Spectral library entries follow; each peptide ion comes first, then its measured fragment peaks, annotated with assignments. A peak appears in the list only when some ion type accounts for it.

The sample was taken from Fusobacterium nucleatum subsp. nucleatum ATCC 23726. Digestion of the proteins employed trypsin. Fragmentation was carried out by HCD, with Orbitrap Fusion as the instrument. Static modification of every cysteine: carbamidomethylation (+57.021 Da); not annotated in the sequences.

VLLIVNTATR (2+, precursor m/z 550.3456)
158.093 3 y1-NH3
175.119 17 y1
185.165 78 a2
199.181 29 LL-CO internal
213.160 86 b2
214.119 3 VN internal
216.098 4 NT internal
227.176 18 LL internal
259.141 6 y2-NH3
276.168 5 y2
297.157 2 VNT-H2O internal
315.167 3 VNT internal
326.245 26 b3
330.178 3 y3-NH3
340.261 3 LLI internal
347.205 5 y3
431.226 2 y4-NH3
439.329 2 b4
448.253 9 y4
544.285 2 y5-H2O
545.270 7 y5-NH3
562.296 39 y5
643.353 3 y6-H2O
644.340 6 y6-NH3
661.365 100 y6
756.438 2 y7-H2O
757.426 3 y7-NH3
774.449 76 y7
870.511 3 y8-NH3
887.533 83 y8
1000.617 7 y9
ID confidence: high

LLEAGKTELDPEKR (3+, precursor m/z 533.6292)
175.119 19 y1
199.181 49 a2
227.176 14 b2
265.159 12 y4++
303.215 30 y2
432.258 7 y3
512.284 5 y4-NH3
529.311 100 y4
558.309 5 y9++
586.818 6 y10++
622.338 11 y11++
644.335 13 y5
677.855 15 y12-H2O++
686.858 11 y12++
757.422 11 y6
886.465 15 y7
987.513 38 y8
ID confidence: high

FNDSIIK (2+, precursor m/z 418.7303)
120.081 100 imm F
129.102 14 y1-H2O
130.086 9 y1-NH3
147.113 13 y1
173.129 3 SI-CO internal
201.124 3 SI internal
203.067 2 DS internal
230.078 11 ND internal
242.187 2 y2-H2O
245.093 3 b2-NH3
260.197 13 y2
262.119 2 b2
298.140 6 DSI-H2O internal
299.099 16 NDS-H2O internal
316.151 3 DSI internal
317.110 7 NDS internal
373.282 2 y3
377.146 1 b3
430.194 2 NDSI internal
446.168 1 b4-H2O
460.314 4 y4
575.341 3 y5
672.358 2 y6-NH3
689.384 4 y6
ID confidence: high

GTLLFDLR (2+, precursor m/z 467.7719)
120.081 39 imm F
131.082 8 a2
141.066 6 b2-H2O
158.093 4 y1-NH3
159.077 6 b2
175.119 15 y1
187.144 3 TL-CO internal
199.181 10 LL-CO internal
201.124 4 DL-CO internal
215.139 1 TL internal
227.176 3 LL internal
229.119 2 DL internal
233.165 2 LF-CO internal
235.108 1 FD-CO internal
254.150 23 b3-H2O
261.160 1 LF internal
263.103 5 FD internal
271.177 8 y2-NH3
272.161 3 b3
288.204 100 y2
376.188 6 LFD internal
386.204 3 y3-NH3
403.231 8 y3
533.273 3 y4-NH3
550.299 28 y4
663.384 29 y5
776.468 11 y6
ID confidence: high

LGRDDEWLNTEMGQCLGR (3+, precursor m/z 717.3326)
159.091 31 imm W
175.119 44 y1
198.087 10 NT-H2O internal
216.098 12 NT internal
228.134 7 LN internal
232.140 24 y2
345.225 14 y3
414.217 33 WLN internal
436.698 10 b7++
493.242 8 b8++
505.256 23 y4
557.269 24 b5
591.781 9 b10-H2O++
633.314 13 y5
658.317 8 a6
673.310 9 y6-NH3
686.312 54 b6
690.336 100 y6
804.349 8 y7-NH3
821.377 93 y7
844.398 17 a7
872.392 86 b7
932.409 11 y8-H2O
950.420 38 y8
957.481 33 a8
985.475 50 b8
1051.468 27 y9
1099.520 24 b9
1148.492 13 y10-NH3
1165.511 29 y10
1329.605 10 b11
ID confidence: high